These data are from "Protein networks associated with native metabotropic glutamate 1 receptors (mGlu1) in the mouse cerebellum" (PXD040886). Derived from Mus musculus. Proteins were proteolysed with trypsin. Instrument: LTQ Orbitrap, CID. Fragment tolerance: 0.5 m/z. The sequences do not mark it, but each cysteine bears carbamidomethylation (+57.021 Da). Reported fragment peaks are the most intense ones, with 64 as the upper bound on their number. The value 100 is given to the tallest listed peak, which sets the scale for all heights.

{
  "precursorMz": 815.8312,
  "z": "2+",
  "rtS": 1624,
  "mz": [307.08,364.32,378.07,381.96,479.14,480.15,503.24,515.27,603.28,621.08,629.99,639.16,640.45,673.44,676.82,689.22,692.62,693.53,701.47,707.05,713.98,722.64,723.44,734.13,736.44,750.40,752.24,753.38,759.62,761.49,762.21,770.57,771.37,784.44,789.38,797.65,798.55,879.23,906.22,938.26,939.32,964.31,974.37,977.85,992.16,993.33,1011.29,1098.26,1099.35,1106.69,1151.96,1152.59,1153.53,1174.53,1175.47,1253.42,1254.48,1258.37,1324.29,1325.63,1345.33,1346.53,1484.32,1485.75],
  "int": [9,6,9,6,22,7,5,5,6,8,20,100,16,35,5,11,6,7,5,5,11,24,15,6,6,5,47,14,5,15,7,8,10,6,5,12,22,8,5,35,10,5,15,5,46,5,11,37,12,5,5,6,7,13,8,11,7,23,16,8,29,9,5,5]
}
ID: GEVSCCWICTACK, 99%
Modified residues: only the fixed ones | Error: +4.3 ppm | Bond coverage: 11 of 12 | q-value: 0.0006 | From protein: Metabotropic glutamate receptor 1 (Grm1, P97772) | Position in protein: 539-551 | Taxon: Mus musculus | Measured neutral mass: 1629.648 Da | Order taken from the database: G1-E2
Fragment ions:
y2 307.08
y3 378.07
y4 479.14
y5 639.16
y6 752.24
y7 938.26
y8 1098.26
y9 1258.37
y10 1345.33
y10++ 673.44
y11++ 722.64
b7 879.23
b8 992.16
b10 1253.42
b11 1324.29
b12 1484.32
y5-H2O 621.08
y6-H2O 734.13
b8-H2O 974.37
a8 964.31
y4 isotope 480.15
y6 isotope 753.38
y7 isotope 939.32
b8 isotope 993.33
y8 isotope 1099.35
b10 isotope 1254.48
y10 isotope 1346.53